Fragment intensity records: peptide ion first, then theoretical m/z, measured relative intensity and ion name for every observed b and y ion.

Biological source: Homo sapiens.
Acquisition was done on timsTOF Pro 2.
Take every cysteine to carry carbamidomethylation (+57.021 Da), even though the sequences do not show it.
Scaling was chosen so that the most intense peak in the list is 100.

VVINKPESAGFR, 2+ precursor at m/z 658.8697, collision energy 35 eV
312.23	67	b3
379.21	32	y3
426.27	18	b4
450.25	29	y4
537.28	30	y5
554.37	12	b5
666.32	44	y6
763.37	100	y7
867.49	19	b8
891.47	26	y8
1005.51	6	y9
1118.60	16	y10

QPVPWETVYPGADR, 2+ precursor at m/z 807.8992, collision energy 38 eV
515.26	62	y5
678.32	84	y6
737.36	48	b6
878.44	48	y8
1290.61	100	y11

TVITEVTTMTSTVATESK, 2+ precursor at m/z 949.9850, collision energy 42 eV
201.12	13	b2
363.19	68	y3
415.26	68	b4
464.24	67	y4
535.27	41	y5
544.30	54	b5
634.34	70	y6
643.37	89	b6
735.39	76	y7
744.41	70	b7
822.42	51	y8
923.47	58	y9
976.50	26	b9
1054.51	100	y10
1077.55	54	b10
1155.56	55	y11
1256.60	52	y12
1355.67	73	y13

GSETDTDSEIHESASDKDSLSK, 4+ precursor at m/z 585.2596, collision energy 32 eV
347.23	32	y3
375.15	71	b4
434.26	48	y4
490.18	90	b5
519.26	67	y10^2+
549.29	50	y5
583.78	51	y11^2+
586.74	99	b11^2+
652.31	100	y12^2+
677.38	90	y6
708.85	55	y13^2+
773.37	47	y14^2+
792.41	26	y7
816.89	55	y15^2+
874.40	29	y16^2+
879.44	35	y8
924.93	55	y17^2+
950.48	36	y9
952.89	58	b18^2+
982.44	48	y18^2+
1037.51	34	y10
1166.55	10	y11
1172.47	35	b11
1303.61	25	y12
1388.54	12	b13

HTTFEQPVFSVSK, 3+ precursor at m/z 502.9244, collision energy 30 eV
239.11	48	b2
333.21	73	y3
420.25	63	y4
487.23	69	b4
567.31	69	y5
616.27	16	b5
666.38	100	y6
744.33	54	b6
763.43	52	y7